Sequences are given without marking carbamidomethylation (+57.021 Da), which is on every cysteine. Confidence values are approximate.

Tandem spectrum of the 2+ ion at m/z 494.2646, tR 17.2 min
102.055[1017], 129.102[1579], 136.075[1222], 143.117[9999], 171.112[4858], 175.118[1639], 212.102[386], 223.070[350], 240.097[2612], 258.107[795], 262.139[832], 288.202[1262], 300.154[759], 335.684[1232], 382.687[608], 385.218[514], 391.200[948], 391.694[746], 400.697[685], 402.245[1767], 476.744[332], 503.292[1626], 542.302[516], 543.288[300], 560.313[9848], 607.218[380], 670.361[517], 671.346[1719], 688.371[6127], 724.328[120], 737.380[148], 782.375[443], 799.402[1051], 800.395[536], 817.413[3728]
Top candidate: GLEQGTNLR
Est. probability: 99%
Chemical formula: C40H70N14O15; Theoretical neutral mass: 986.5145 Da; Error: +0.1 ppm; Matched intensity: 86%; Bond coverage: 7 of 8; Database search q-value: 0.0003; Taxon: Mycolicibacterium smegmatis
Peak identities: {"y1": 175.118, "y2": 288.202, "y3": 402.245, "y4": 503.292, "y5": 560.313, "y6": 688.371, "y7": 817.413, "b2": 171.112, "b3": 300.154, "y3-NH3": 385.218, "y5-H2O": 542.302, "y5-NH3": 543.288, "y6-H2O": 670.361, "y6-NH3": 671.346, "y6-H2O^2+": 335.684, "y7-H2O": 799.402, "y7-NH3^2+": 400.697, "a2": 143.117, "internal EQ-H2O": 240.097, "internal EQ": 258.107, "immonium E": 102.055}

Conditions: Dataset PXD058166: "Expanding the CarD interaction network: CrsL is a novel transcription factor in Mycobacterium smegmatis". The sample is from Mycolicibacterium smegmatis. Recorded for this sample: material: cells; genotype: wild type (untagged); time: stationary phase (24 h); medium: Middlebrook 7H9 with 0.2% glycerol and 0.05% Tween 80; extract: anti-FLAG immunoprecipitation eluate. Enzyme used for proteolysis: trypsin. MS2 spectra: HCD, acquired on Orbitrap Fusion Lumos.